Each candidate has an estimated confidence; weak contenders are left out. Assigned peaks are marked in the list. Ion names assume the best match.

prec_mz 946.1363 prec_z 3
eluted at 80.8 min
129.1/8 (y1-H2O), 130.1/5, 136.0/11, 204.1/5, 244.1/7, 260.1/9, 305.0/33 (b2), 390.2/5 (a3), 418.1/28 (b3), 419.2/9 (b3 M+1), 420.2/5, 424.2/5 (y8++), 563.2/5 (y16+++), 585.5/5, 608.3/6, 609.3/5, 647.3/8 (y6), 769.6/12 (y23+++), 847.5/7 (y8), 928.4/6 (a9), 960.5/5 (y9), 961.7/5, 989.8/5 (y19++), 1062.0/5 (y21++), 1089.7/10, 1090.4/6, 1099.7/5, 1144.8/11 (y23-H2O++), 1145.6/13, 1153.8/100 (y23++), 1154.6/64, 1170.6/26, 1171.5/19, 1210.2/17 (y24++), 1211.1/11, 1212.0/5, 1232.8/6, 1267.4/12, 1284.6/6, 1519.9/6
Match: [+42.0106]-MMLLPSSGPHGPNEEGTVLSIGETGRK
Certainty: high
PTMs: acetylation on the N-terminus; Error: -0.9 ppm; Backbone bonds with an ion: 9 of 26; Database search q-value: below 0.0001; Species: Xenopus laevis; Measured neutral mass: 2835.387 Da; Order not fixed by the main ion series: M1-M2, P5-S6, S7-G8, P9-G11, P12-V18, S20-I21, G22-K27

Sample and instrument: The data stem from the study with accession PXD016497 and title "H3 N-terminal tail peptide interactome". Species sampled: Xenopus laevis. Recorded for this sample: material: egg extract; extract: biotinylated H3.3 N-terminal tail peptide pull-down, streptavidin beads. The proteins were cleaved with trypsin. Acquired on Orbitrap Fusion with HCD. Fragment masses are of low resolution, good to about 0.5 m/z.